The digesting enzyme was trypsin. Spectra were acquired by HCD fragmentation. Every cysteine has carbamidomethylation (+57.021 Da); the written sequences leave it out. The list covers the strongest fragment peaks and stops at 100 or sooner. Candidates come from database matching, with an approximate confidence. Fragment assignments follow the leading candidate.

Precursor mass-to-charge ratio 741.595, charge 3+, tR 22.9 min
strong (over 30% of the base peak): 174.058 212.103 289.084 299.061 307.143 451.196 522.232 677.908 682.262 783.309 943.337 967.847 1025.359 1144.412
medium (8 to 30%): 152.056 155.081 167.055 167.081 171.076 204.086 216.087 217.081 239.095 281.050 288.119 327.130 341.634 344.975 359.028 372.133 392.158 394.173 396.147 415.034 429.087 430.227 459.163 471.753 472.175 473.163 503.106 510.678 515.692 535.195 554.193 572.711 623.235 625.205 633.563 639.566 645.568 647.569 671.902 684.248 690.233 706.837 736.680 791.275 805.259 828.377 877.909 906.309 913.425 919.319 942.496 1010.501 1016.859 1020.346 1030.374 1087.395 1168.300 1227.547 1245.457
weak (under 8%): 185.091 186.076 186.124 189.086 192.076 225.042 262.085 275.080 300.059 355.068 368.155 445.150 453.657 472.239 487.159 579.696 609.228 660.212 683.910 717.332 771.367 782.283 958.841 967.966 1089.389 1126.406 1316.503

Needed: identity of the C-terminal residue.
Lysine [K].

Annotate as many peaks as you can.
- 174.06: b1
- 212.10: int(PN)
- 262.09: int(CT)
- 275.08: int(NC)
- 289.08: b2
- 307.14: y2
- 327.13: int(DPN)
- 341.63: y6++
- 372.13: int(PNC)
- 392.16: y7++
- 394.17: y3
- 451.20: y4
- 459.16: int(PNCS)
- 472.18: y8++
- 487.16: int(DPNC)
- 515.69: y9++
- 522.23: y5
- 535.20: y10-H2O++
- 572.71: y11++
- 623.24: y12++
- 645.57: y18+++
- 660.21: b5
- 682.26: y6
- 683.91: y19+++
- 684.25: y19+++ iso1
- 690.23: int(PNCSCA)
- 782.28: y15++
- 783.31: y7
- 919.32: y17++
- 943.34: y8
- 958.84: y18-H2O++
- 967.85: y18++
- 1025.36: y19++
- 1030.37: y9
- 1087.40: y10
- 1126.41: y11-H2O
- 1144.41: y11
- 1245.46: y12
- 1316.50: y13

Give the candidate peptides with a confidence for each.
(ac)-MDPNCSCATGGSCTCAGSCK 0.99